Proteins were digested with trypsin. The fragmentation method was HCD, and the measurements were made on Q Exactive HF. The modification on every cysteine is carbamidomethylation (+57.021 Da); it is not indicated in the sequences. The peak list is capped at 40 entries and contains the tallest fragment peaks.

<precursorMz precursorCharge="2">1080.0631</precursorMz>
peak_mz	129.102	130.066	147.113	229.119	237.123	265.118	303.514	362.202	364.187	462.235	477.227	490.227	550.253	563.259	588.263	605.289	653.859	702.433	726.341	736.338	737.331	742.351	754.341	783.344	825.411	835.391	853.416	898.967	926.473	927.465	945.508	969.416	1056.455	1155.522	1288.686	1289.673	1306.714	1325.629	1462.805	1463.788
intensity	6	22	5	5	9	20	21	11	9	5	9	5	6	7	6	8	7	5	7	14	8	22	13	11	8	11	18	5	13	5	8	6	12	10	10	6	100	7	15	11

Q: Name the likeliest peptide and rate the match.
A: TYVEGFGVPGLIAIHQN[Deamidated]GTGK
Est. probability: 0.95

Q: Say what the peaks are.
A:
147.113,y1+
362.202,y4+
477.227,y5+
605.289,y6+
742.351,y7+
926.473,y9+
1306.714,y13+
653.859,y13++
1462.805,y15+
265.118,b2+
364.187,b3+
550.253,b5+
754.341,b7+
853.416,b8+
129.102,y1-H2O+
588.263,y6-NH3+
1288.686,y13-H2O+
1289.673,y13-NH3+
736.338,b7-H2O+
835.391,b8-H2O+
237.123,a2+
726.341,a7+
825.411,a8+
229.119,int. VE

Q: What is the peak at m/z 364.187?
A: Ion: b3+. m/z: 364.187. Corresponds to the first 3 residues (TYV), charge 1+.